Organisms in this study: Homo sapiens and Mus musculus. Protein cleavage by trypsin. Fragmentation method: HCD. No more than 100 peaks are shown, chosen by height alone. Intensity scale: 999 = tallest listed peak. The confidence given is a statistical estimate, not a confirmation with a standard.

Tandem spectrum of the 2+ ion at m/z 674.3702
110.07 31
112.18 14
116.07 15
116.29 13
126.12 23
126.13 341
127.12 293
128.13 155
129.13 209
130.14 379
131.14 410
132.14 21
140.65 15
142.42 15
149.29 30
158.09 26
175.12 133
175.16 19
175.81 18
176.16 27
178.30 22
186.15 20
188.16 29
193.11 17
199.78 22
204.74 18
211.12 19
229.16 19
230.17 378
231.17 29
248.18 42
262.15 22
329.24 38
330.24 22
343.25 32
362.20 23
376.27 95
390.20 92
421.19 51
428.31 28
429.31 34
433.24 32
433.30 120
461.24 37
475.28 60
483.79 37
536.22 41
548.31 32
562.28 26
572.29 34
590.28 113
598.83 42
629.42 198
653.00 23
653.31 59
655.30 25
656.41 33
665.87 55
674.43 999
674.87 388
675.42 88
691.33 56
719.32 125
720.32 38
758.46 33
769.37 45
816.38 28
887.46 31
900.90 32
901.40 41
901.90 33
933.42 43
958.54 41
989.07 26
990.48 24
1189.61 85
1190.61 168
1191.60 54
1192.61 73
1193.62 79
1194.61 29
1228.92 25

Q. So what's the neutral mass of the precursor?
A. Take the m/z, subtract 1.00728, multiply what remains by 2, and you get 1346.726 Da.

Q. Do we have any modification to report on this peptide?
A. Yes, record a TMT 6/10/11-plex tag on the N-terminus, carbamidomethylation on C1 and a TMT 6/10/11-plex tag on K8.

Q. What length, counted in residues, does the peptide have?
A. Peptide length = 8 residues.

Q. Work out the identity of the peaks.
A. y1 +K(tmt) 376.27 | y2 +G 433.30 | y4 +PV 629.42 | y5 +E 758.46 | y7 +AE 958.54 | b1 +(tmt)-C(cam) 390.20 | b2 +A 461.24 | b3 +E 590.28 | b4 +E 719.32 | b5 +P 816.38 | a1 362.20 | a2 433.24 | a3 562.28 | a4 691.33 | cleaved tag 230.17 | reporter 126.12 | reporter 126.13 | reporter 127.12 | reporter 128.13 | reporter 129.13 | reporter 130.14 | reporter 131.14 | reporter isotope 132.14 | cleaved tag isotope 231.17 | b4 isotope 720.32

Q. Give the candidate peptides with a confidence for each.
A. (tmt)-C(cam)AEEPVGK(tmt) (near certain, 99%)

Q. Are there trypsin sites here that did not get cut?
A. None.

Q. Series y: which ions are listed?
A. y1, y2, y4, y5 and y7.

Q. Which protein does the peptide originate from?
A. Golgi apparatus protein 1 (Glg1, Q61543, Mus musculus), residues 186 to 193.